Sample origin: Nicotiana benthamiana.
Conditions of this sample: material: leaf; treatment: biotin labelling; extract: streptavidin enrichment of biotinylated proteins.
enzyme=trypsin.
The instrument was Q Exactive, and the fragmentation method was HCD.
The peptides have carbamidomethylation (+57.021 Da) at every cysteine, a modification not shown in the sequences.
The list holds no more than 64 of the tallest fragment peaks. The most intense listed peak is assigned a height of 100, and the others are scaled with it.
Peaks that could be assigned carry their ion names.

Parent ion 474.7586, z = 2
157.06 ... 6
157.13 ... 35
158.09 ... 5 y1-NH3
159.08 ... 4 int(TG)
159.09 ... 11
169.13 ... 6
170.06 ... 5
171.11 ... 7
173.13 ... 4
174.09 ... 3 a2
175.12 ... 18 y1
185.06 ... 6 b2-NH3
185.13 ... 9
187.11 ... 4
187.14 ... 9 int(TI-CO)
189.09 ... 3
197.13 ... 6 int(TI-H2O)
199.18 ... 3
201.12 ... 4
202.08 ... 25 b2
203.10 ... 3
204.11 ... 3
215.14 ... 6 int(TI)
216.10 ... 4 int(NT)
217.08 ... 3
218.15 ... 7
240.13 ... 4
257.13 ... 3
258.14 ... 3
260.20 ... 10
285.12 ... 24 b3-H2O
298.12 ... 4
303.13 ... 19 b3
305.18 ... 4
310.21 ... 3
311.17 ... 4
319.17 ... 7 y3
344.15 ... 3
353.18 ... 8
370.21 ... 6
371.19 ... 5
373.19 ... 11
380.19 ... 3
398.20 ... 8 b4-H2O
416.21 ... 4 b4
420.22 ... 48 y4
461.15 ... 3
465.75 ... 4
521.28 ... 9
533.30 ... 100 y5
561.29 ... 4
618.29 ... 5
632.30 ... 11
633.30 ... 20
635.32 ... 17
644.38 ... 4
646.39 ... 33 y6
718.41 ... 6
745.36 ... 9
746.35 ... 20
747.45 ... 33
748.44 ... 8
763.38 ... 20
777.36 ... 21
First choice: SNTIITGSR (secure)
PTMs: none
Formula: C38H69N13O15
Precursor error: -1.0 ppm
Explained intensity: 47%
Observed mass: 947.503 Da
Order not fixed by the main ion series: S1-N2, G7-S8